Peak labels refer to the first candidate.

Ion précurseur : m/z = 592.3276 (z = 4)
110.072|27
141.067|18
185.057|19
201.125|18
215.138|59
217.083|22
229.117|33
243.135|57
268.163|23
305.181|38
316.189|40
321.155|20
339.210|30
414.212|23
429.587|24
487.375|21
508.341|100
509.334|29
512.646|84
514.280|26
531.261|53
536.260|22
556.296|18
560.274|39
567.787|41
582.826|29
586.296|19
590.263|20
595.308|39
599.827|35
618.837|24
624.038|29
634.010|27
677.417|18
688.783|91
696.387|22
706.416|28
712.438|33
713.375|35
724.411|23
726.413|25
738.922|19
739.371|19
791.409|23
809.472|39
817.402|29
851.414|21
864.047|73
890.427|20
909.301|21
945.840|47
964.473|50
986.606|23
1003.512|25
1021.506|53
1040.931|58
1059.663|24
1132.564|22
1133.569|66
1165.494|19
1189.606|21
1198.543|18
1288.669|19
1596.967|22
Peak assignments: 110.07 [H immonium]; 215.14 [a2]; 243.14 [b2]; 508.34 [y2]; 531.26 [b10++]; 556.30 [b5]; 706.42 [y4-H2O]; 724.41 [y4]; 964.47 [b9]; 1132.56 [b11]
Match: LEAELAAHEPAIQGVLDTGK[TMTpro] [90%]
Matched intensity: 21% | Bond coverage: 7 of 19 | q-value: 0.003 | Protein: Spectrin alpha chain, non-erythrocytic 1 (SPTAN1, Q13813) | Protein positions: 1809-1828 | Measured neutral mass: 2365.281 Da | Stretches of unproven order: L1-E2, A3-L5, A6-E9, I12-L16, D17-T18, G19-K20

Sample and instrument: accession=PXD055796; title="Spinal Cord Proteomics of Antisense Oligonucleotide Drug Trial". Sample: Homo sapiens. Recorded for this sample: run type: fraction series; material: spinal cord tissue; extract: high-pH reversed-phase peptide fraction; fraction: 57. Proteins were subjected to digestion with trypsin. The fragmentation method was HCD, and the measurements were made on Orbitrap Astral.